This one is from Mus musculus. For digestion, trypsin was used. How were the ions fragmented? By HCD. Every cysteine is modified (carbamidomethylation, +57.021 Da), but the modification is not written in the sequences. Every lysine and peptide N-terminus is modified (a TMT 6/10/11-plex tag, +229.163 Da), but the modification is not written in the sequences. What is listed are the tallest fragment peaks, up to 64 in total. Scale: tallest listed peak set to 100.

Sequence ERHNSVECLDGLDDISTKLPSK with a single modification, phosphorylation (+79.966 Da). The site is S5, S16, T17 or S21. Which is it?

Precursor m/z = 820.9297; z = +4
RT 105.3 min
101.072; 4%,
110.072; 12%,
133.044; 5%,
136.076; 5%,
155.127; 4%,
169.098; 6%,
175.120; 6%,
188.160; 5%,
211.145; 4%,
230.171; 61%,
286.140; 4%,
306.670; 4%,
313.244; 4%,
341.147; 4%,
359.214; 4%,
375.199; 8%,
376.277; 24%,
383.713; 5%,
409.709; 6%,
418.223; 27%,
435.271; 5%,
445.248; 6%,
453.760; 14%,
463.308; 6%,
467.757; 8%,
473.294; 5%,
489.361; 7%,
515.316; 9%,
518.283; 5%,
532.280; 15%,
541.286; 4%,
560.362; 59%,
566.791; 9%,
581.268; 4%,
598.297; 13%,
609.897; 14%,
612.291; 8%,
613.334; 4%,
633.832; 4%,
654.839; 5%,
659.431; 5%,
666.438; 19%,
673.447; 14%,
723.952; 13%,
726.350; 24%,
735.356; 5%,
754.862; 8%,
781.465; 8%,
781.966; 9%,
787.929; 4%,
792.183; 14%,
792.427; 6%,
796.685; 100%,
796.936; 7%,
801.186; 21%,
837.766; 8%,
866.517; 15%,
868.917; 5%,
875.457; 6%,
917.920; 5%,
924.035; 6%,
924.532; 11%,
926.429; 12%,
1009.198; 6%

Ion(s) y7 2+ at 609.897, y8 2+ at 666.438 and y12 2+ at 866.517: match for S5, no match for S16. y7 2+ at 609.897, y8 2+ at 666.438 and y12 2+ at 866.517: consistent with S5, not with T17. Looking at y3 at 560.362, y8 2+ at 666.438 and y12 2+ at 866.517, the match is with S5, not with S21. S5 carries the modification: ERHNS(ph)VECLDGLDDISTKLPSK.

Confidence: 99%
Annotated peaks: {"230.171": "whole tag", "560.362": "y3", "418.223": "b5-H3PO4 2+", "726.350": "b10-H3PO4 2+", "376.277": "y1", "666.438": "y8 2+", "866.517": "y12 2+", "532.280": "b7-H3PO4 2+", "673.447": "y4", "609.897": "y7 2+", "723.952": "y9 2+", "110.072": "H immonium", "926.429": "b14-H3PO4 2+", "924.532": "y13 2+ M+1", "515.316": "b2", "781.966": "y10 2+ M+1", "375.199": "b4-NH3 2+", "754.862": "b11-H3PO4 2+", "467.757": "b6-H3PO4 2+", "612.291": "b8-H3PO4 2+", "781.465": "y10 2+", "924.035": "y13 2+", "463.308": "y2", "383.713": "b4 2+", "868.917": "b13-H3PO4 2+", "133.044": "C(cam) immonium", "659.431": "internal ISTK", "359.214": "b1", "581.268": "b7 2+", "211.145": "internal LP", "286.140": "internal LDG"}